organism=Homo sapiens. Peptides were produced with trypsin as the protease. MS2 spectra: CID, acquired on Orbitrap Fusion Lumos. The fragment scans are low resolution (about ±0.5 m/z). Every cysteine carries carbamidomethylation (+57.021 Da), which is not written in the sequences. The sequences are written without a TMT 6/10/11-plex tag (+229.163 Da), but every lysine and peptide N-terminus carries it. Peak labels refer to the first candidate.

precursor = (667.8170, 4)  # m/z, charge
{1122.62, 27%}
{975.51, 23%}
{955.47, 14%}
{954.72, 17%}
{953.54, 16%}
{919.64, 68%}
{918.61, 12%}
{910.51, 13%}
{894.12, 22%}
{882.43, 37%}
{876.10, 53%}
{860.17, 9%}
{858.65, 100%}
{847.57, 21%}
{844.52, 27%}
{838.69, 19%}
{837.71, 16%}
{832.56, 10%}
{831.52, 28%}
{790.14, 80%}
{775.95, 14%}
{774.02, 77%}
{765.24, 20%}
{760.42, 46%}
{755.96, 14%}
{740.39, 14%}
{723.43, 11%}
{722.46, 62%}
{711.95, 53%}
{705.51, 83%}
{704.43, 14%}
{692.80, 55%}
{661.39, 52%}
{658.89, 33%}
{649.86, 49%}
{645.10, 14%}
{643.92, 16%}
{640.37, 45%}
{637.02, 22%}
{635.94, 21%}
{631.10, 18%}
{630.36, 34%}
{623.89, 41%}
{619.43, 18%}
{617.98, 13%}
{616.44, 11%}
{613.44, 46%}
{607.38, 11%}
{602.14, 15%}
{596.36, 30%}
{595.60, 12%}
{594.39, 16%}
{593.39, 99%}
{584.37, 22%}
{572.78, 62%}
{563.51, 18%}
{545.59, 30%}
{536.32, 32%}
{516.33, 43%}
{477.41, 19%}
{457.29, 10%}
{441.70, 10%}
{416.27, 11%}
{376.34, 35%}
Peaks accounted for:
y1 +K	376.34
y2 +C	536.32
y3 +G	593.39
y4 +E	722.46
y5 +C	882.43
y6 +A	953.54
y6^2	477.41
y9^2 +GVH	623.89
y10^2 +Y	705.51
y11^2 +H	774.02
y11^3	516.33
y12^2 +F	847.57
y13^2 +G	876.10
y14^2 +S	919.64
y14^3	613.44
b4	661.39
b5 +V	760.42
b6 +A	831.52
b7 +S	918.61
b8 +G	975.51
b9 +F	1122.62
b10^2 +H	630.36
b11^2 +Y	711.95
b12^2 +G	740.39
b13^2 +V	790.14
b14^2 +H	858.65
b14^3	572.78
b15^2 +A	894.12
b15^3	596.36
b16^3 +C	649.86
b17^3 +E	692.80
y4-H2O	704.43
y3 iso1	594.39
y4 iso1	723.43
b6 iso1	832.56
Putative peptide: VCGDVASGFHYGVHACEGCK
Confidence: 99%
Modifications: only the fixed ones; Calculated monoisotopic mass: 2667.2398 Da; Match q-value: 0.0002; Residues the ladder does not order: V1-D4